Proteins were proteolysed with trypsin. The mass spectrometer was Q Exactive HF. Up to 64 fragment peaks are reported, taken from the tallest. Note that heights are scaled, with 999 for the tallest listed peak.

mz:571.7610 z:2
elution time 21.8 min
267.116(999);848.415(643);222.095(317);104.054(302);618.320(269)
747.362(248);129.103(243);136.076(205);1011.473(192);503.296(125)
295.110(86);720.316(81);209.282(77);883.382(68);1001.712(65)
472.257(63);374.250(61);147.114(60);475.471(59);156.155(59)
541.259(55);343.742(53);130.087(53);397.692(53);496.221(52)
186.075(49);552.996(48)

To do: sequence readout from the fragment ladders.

With a charge of 2+, the precursor at m/z 571.7610 amounts to 1141.507 Da as a neutral molecule.

Starting from water plus a proton (19.018), the y series reads from the C-terminus:
y1 147.114: +128.096 = K
y3 374.250: +227.136 = possibly A + R, or L/I + N, or Q + V (order not shown)
y4 503.296: +129.046 = E
y5 618.320: +115.024 = D
y6 747.362: +129.042 = E
y7 848.415: +101.053 = T
y8 1011.473: +163.058 = Y
Going from the last y ion to the whole peptide (MH+): 131.04 = M

These singly charged ions give only part of the sequence: MYTEDE<gap 227.136>K.

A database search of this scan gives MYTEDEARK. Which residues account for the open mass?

- AR: calculated 227.138, observed 227.136
Total: 1141.507 Da calculated, 1141.507 Da from the precursor.

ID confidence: 99%
Matched peaks:
ion	m/z
imm M	104.054
y1-H2O	129.103
y1-NH3	130.087
imm Y	136.076
y1	147.114
a2	267.116
b2	295.110
y3	374.250
y4	503.296
y5	618.320
y6	747.362
y7	848.415
y8	1011.473